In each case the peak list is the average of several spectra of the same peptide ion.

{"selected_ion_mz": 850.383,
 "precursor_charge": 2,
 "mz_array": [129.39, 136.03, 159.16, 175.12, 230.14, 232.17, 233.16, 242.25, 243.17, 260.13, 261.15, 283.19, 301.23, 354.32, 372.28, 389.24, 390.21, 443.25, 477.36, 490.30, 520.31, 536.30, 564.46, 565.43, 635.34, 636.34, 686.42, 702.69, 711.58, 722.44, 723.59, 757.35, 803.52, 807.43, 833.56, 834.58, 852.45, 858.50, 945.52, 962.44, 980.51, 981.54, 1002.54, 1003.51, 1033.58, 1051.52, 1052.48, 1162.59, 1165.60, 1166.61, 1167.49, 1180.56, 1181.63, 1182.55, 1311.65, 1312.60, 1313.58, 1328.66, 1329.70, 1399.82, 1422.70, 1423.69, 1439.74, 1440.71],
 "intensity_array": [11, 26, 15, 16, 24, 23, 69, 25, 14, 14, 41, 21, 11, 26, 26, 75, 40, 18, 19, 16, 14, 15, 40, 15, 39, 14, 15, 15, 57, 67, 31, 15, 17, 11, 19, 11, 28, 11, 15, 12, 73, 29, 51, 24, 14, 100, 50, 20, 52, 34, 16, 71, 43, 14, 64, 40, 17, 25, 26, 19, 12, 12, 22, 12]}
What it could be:
- FIQMEAEESASSGTGR 99%
Matched intensity: 58%
Backbone bonds with an ion: 11 of 15
Order not fixed by the main ion series: F1-I2, S12-T14
Assigned peaks:
175.12	y1
232.17	y2
233.16	a2
261.15	b2
372.28	b3-NH3 or y4-H2O
389.24	b3
477.36	y5
520.31	b4
564.46	y6
565.43	y6+i
635.34	y7
636.34	y7+i
722.44	y8
723.59	y8+i
962.44	y10-H2O
980.51	y10
981.54	y10+i
1033.58	y11-H2O
1051.52	y11
1052.48	y11+i
1162.59	y12-H2O
1180.56	y12
1181.63	y12+i
1311.65	y13
1312.60	y13+i
1422.70	y14-NH3
1423.69	y14-NH3+i
1439.74	y14
1440.71	y14+i

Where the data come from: Material from Zea mays was analysed. Ions fragmented via HCD. MS2 resolution: low (0.5 m/z tolerance).